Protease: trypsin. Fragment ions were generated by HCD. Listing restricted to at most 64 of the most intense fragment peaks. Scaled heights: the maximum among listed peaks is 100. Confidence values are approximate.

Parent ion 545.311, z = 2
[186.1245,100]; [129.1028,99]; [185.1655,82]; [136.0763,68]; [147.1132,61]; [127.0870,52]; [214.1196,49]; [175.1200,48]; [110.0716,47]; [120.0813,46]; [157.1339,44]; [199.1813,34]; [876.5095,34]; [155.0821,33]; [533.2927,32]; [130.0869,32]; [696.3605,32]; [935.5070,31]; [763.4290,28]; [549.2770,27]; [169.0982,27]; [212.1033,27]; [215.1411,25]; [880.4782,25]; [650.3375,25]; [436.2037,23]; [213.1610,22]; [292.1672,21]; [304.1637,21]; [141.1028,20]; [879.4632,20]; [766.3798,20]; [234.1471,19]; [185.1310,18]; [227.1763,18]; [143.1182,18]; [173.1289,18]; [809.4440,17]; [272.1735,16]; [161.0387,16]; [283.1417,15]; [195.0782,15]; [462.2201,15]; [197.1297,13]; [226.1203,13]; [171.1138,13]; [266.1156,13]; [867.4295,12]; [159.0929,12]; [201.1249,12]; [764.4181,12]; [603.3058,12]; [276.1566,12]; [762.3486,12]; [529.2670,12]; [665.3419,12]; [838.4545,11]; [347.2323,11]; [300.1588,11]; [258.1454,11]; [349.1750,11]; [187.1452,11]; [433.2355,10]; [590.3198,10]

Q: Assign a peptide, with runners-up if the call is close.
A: NVIITISSDK
Certainty: high
Not ruled out: none found

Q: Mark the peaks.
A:
- 186.1245: a(2)
- 129.1028: y(1)-H2O
- 147.1132: y(1)
- 214.1196: b(2)
- 876.5095: y(8)
- 130.0869: y(1)-NH3
- 763.4290: y(7)
- 650.3375: y(6)
- 436.2037: y(4)
- 349.1750: y(3)
Looks chimeric with: NPALYGELSK, charge 2, m/z 546.29; its peaks: b(2) 212.1033, y(2) 234.1471, b(3) 283.1417, y(3) 347.2323, y(5) 533.2927, y(6) 696.3605, y(7) 809.4440, y(8) 880.4782